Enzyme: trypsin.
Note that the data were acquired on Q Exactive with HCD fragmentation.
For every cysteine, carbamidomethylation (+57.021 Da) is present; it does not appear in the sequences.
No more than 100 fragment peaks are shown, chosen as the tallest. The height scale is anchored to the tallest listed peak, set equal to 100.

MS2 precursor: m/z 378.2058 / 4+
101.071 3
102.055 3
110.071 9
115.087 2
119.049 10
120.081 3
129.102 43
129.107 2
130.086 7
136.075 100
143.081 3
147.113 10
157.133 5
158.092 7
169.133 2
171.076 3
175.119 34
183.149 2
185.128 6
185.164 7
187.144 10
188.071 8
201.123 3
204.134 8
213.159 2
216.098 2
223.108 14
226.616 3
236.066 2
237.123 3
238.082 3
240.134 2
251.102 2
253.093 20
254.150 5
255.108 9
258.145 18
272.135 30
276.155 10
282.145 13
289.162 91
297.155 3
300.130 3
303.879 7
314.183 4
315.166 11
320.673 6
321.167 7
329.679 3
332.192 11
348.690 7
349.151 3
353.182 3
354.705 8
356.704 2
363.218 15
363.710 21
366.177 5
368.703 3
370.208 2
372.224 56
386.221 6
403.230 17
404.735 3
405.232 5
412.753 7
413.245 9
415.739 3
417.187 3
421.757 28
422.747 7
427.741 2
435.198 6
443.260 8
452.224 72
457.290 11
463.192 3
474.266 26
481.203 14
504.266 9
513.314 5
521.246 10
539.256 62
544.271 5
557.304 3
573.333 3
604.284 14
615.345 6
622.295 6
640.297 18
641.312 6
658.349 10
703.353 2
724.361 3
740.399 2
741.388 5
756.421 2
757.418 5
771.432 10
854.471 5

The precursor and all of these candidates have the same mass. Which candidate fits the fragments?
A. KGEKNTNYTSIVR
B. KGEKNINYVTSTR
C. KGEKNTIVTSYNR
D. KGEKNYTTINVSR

Best fit: C

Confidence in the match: very strong, 98%
Labelled peaks: {"y1": 175.119, "y2": 289.162, "y3": 452.224, "y3^2": 226.616, "y4": 539.256, "b3": 315.166, "b4": 443.260, "b5": 557.304, "b6": 658.349, "b6^2": 329.679, "b7": 771.432, "b7^2": 386.221, "y1-NH3": 158.092, "y2-NH3": 272.135, "y3-NH3": 435.198, "y4-H2O": 521.246, "y5-H2O": 622.295, "b3-H2O": 297.155, "b6-H2O^2": 320.673, "b6-NH3^2": 321.167, "internal IV-CO": 185.164, "internal VT": 201.123, "internal IV": 213.159, "internal NT": 216.098, "internal SY-CO": 223.108, "internal EK-H2O": 240.134, "internal SY": 251.102, "internal EK": 258.145, "immonium E": 102.055, "immonium Y": 136.075}